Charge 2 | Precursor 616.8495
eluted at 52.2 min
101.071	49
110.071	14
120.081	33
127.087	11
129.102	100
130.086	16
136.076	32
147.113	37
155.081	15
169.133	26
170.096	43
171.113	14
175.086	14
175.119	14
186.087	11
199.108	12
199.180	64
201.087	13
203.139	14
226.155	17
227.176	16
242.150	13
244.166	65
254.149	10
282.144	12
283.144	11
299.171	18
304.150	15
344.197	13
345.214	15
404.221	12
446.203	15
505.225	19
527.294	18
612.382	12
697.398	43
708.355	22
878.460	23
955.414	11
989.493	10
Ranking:
1. LLQGIAEYTPK (firm, 99%)
Modifications: none
Calculated mass: 1231.6812 Da
Precursor error: +2.6 ppm
Bond coverage: 6 of 10
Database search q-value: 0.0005
Protein: Transcobalamin-2 (TCN2, A0A9L0TR27)
Taxon: Equus caballus
Peaks accounted for:
101.071	49 = Imm-Q
110.071	14 = ?
120.081	33 = ?
127.087	11 = ?
129.102	100 = y1-H2O
130.086	16 = y1-NH3
136.076	32 = Imm-Y
147.113	37 = y1
155.081	15 = ?
169.133	26 = ?
170.096	43 = ?
171.113	14 = ?
175.086	14 = ?
175.119	14 = ?
186.087	11 = ?
199.108	12 = ?
199.180	64 = a2
201.087	13 = ?
203.139	14 = ?
226.155	17 = y2-H2O
227.176	16 = b2
242.150	13 = int. GIA
244.166	65 = y2
254.149	10 = ?
282.144	12 = ?
283.144	11 = ?
299.171	18 = int. LQG
304.150	15 = ?
344.197	13 = ?
345.214	15 = y3
404.221	12 = ?
446.203	15 = ?
505.225	19 = ?
527.294	18 = ?
612.382	12 = ?
697.398	43 = ?
708.355	22 = y6
878.460	23 = y8
955.414	11 = ?
989.493	10 = y9-NH3

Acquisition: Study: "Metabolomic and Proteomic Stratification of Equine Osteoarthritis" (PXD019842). The sample was taken from Equus caballus. Recorded for this sample: material: synovial fluid; extract: ProteoMiner depleted. Digested with trypsin. Note that the instrument was Q Exactive.